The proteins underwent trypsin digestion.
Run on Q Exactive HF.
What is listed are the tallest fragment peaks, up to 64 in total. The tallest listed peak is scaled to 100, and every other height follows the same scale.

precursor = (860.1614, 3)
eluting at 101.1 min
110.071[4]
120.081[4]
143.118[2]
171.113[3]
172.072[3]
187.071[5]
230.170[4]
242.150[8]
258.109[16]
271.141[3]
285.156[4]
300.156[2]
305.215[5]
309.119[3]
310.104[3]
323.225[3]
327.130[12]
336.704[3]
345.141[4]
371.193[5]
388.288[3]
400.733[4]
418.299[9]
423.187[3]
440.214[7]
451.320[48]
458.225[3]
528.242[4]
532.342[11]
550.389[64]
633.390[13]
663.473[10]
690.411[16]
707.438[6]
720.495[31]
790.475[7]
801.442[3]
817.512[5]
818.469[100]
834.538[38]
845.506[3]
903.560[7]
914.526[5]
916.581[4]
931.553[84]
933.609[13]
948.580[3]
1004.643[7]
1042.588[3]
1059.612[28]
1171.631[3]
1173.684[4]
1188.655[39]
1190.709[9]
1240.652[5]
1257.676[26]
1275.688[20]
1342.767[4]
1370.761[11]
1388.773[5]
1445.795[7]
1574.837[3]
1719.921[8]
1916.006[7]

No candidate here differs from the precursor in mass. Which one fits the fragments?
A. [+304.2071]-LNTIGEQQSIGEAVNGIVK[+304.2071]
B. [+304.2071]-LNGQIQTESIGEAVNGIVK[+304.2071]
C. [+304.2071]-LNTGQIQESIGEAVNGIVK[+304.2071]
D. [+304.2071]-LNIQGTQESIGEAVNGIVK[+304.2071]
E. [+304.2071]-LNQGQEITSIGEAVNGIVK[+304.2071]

C fits best. Ion matches (b and y): 17 for A, 17 for B, 21 for C, 18 for D and 16 for E.

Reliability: 0.99
Labelled peaks: 143.118 int(IG-CO), 171.113 int(IG), 172.072 int(NG), 187.071 int(GE), 242.150 int(QI), 258.109 int(QE), 271.141 int(VNG), 285.156 int(AVN), 300.156 int(IGE), 305.215 intact tag, 327.130 int(QES-H2O), 345.141 int(QES), 371.193 int(IQE), 418.299 b1, 451.320 y1, 458.225 int(IQES), 532.342 b2, 550.389 y2, 633.390 b3, 663.473 y3, 690.411 b4, 720.495 y4, 790.475 a5, 801.442 b5-NH3, 817.512 y5-NH3, 818.469 b5, 834.538 y5, 903.560 a6, 914.526 b6-NH3, 916.581 y6-NH3, 931.553 b6, 933.609 y6, 1004.643 y7, 1042.588 b7-NH3, 1059.612 b7, 1171.631 b8-NH3, 1173.684 y9-NH3, 1188.655 b8, 1190.709 y9, 1257.676 b9-H2O, 1275.688 b9, 1370.761 b10-H2O, 1388.773 b10, 1445.795 b11, 1574.837 b12, 1916.006 b16